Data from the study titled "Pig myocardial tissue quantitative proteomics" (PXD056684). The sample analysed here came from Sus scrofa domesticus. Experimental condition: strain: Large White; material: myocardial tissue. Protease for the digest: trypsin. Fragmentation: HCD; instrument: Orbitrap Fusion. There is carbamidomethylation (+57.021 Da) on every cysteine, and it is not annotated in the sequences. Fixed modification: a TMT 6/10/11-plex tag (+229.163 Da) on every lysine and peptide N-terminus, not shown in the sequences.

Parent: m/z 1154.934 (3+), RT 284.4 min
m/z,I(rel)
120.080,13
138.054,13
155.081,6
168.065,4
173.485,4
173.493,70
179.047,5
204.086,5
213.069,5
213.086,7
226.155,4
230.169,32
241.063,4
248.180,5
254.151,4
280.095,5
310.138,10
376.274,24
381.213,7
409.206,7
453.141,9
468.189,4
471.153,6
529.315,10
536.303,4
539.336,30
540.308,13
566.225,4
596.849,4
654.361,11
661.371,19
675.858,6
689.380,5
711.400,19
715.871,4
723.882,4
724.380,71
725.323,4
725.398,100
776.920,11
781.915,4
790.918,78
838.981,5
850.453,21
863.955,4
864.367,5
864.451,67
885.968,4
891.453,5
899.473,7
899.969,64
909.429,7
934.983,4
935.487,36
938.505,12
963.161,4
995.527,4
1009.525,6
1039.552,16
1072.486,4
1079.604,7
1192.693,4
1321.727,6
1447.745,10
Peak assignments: y11(2+) at 724.380, y5-NH3 at 864.451, intact tag at 230.169, y2 at 539.336, y1 at 376.274, b7(2+) at 661.371, y7 at 1039.552, b5(2+) at 540.308, immonium F at 120.080, y6 at 938.505, y3 at 654.361, internal PPD at 310.138, y11 at 1447.745, internal PPDV at 409.206, b11(2+) at 899.473, b5 at 1079.604, y10(2+) at 675.858, b7 at 1321.727, b6 at 1192.693, y11-NH3(2+) at 715.871, b6(2+) at 596.849, b12(2+) at 934.983
Possible sequences: {"FSKEEIEQ[Ammonia-loss]M[Oxidation]FAAFPPDVTGNLDYK": "30%"}
Observed mass: 3461.780 Da